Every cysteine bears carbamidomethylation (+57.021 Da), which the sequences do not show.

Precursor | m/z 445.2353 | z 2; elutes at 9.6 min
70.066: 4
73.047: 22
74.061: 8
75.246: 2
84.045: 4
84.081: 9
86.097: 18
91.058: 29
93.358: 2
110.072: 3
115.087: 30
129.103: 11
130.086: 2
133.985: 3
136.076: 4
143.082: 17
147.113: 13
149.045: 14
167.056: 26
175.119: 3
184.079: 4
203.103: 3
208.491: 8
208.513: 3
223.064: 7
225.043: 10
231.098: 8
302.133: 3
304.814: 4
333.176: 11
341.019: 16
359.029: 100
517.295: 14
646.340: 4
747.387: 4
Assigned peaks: 74.061 = immonium T, 84.045 = immonium E-H2O, 84.081 = immonium K-NH3, 86.097 = immonium L/I, 115.087 = a2, 129.103 = y1-H2O, 130.086 = y1-NH3, 143.082 = b2, 147.113 = y1, 302.133 = internal ATE, 333.176 = y3, 517.295 = y5, 646.340 = y6, 747.387 = y7
Top candidate: AATEALGEK 99%
Modifications: none; Matched intensity: 35%; Backbone bonds with an ion: 5 of 8; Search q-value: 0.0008; Protein: Myosin phosphatase Rho-interacting protein (MPRIP, Q6WCQ1); Organism: Homo sapiens; Precursor neutral mass: 888.456 Da; Residues the ladder does not order: A5-L6, G7-E8

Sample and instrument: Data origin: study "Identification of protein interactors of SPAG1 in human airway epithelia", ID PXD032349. This one is from Homo sapiens. The digest was prepared with trypsin. MS2 spectra: HCD, acquired on Q Exactive HF.